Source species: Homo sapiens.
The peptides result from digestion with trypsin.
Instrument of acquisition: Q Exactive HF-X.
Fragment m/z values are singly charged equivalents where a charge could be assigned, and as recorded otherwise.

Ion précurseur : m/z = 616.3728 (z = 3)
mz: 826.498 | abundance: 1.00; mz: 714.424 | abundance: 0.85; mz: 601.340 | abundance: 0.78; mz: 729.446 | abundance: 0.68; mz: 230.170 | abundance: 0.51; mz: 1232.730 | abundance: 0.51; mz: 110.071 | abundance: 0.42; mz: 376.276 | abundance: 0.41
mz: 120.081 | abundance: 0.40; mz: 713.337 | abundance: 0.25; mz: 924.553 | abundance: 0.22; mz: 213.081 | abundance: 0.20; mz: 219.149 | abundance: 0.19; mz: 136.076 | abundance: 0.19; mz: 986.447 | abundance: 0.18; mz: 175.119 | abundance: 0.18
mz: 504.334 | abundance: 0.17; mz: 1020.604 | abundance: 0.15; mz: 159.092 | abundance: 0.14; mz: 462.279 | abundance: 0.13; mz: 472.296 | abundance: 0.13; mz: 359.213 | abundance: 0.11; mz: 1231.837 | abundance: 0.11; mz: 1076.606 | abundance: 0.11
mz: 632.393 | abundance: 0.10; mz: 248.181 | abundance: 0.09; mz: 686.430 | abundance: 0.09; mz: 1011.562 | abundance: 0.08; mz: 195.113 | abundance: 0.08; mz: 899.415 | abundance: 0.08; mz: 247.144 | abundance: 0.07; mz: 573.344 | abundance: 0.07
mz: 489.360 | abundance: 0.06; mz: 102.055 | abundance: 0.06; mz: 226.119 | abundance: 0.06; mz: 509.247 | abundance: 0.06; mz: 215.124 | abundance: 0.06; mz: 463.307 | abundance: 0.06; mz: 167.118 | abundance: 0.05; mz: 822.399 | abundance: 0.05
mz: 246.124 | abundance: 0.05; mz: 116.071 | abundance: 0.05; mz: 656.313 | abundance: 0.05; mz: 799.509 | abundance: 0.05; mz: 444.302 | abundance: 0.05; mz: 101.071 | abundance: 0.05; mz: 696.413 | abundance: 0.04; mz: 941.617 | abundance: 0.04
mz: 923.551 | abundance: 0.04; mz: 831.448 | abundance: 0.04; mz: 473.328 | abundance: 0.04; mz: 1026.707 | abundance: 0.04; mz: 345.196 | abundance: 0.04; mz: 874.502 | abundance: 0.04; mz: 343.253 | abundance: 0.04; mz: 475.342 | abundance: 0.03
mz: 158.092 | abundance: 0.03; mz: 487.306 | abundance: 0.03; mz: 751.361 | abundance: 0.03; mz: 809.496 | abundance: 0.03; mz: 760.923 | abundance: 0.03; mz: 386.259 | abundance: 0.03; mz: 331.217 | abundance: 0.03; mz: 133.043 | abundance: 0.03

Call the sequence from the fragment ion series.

In neutral form, the 3+ precursor at m/z 616.3728 has a mass of 1846.097 Da.

y-ion ladder, read starting at the C-terminus, from H2O plus a proton (19.018):
y1 376.276: +357.258 = K(+229.16)
y2 504.334: +128.058 = Q
y3 632.393: +128.059 = Q
y4 729.446: +97.053 = P
y5 826.498: +97.052 = P
y6 923.551: +97.053 = P
y7 1020.604: +97.053 = P
Gap between the last y ion and the whole peptide (MH+): 826.50 = a gap, left open

With a proton (1.007) as the starting point, the b ladder from the N-terminus reads:
b1 359.213: +358.206 = E with the terminal +229.16
b2 472.296: +113.083 = L/I
b3 601.340: +129.044 = E
b4 714.424: +113.084 = L/I
b6 924.553: +210.129 = a gap consistent with L/I + P

Joining the ladders at b 714.424 and y 1020.604: 113.08 = L/I

(tmt)-ELELLPPPPQQK(tmt) matches; calculated mass 1846.097 Da. Telling L from I takes more than these masses.

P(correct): 99%
Peak identities: Q immonium at 101.07 | E immonium at 102.06 | internal PP-CO at 167.12 | internal PP at 195.11 | internal PQ at 226.12 | cleaved tag at 230.17 | a1 at 331.22 | b1 at 359.21 | y1 at 376.28 | a2 at 444.30 | y6^2+ at 462.28 | b2 at 472.30 | y2-NH3 at 487.31 | y2 at 504.33 | a3 at 573.34 | b3 at 601.34 | y3 at 632.39 | a4 at 686.43 | b4-H2O at 696.41 | b4 at 714.42 | y4 at 729.45 | b5-H2O at 809.50 | y5 at 826.50 | y6 at 923.55 | b6 at 924.55 | y7 at 1020.60